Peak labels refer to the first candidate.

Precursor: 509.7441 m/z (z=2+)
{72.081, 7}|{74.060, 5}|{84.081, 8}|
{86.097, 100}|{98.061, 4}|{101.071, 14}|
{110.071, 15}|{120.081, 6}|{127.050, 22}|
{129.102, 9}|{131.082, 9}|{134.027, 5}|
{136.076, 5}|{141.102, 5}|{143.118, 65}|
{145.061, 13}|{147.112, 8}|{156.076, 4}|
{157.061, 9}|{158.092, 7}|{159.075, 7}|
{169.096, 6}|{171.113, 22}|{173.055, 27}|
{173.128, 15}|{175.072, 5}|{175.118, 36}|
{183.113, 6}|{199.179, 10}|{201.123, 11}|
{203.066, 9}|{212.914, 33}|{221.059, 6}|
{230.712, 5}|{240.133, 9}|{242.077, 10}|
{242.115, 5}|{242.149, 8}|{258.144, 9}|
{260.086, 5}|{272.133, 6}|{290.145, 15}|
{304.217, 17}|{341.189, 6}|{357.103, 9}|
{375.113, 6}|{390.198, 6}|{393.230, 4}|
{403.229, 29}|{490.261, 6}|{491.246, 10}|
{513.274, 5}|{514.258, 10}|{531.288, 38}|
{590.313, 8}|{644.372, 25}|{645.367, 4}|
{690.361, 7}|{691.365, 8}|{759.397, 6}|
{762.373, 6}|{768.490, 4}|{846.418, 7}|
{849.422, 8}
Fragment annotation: 86.097 = imm. L/I, 101.071 = imm. Q, 145.061 = a2, 158.092 = y1-NH3, 173.055 = b2, 175.072 = int(DS-CO), 175.118 = y1, 203.066 = int(DS), 242.077 = b3-H2O, 242.149 = int(LQ), 260.086 = b3, 272.133 = y2-H2O, 290.145 = y2, 357.103 = b4-H2O, 375.113 = b4, 403.229 = y3, 513.274 = y4-H2O, 514.258 = y4-NH3, 531.288 = y4, 644.372 = y5, 759.397 = y6, 846.418 = y7
Likeliest peptide: GDSDLQLDR (very high)
Formula: C40H67N13O18
Calculated mass: 1017.4727 Da
Mass error: +0.9 ppm
Share of listed intensity explained: 48%
Bond coverage: 7 of 8
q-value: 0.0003
Measured neutral mass: 1017.474 Da

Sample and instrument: Species listed for the study: Callithrix jacchus and Mus musculus. The study tracks how the protein composition of the postsynaptic density changes during brain development in mice (2 to 12 weeks) and common marmosets (0 to 24 months) using label-free proteomics of purified postsynaptic density fractions. This dataset holds a single marmoset brain run, so it supports no within-dataset comparison. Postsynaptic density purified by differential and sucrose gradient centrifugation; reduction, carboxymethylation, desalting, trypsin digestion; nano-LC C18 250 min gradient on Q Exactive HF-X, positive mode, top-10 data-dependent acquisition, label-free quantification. Sample conditions: health: normal; time: adult; extract: postsynaptic density fraction. The digesting enzyme was trypsin. The peptide ions were fragmented by HCD; the mass spectrometer was Q Exactive HF-X.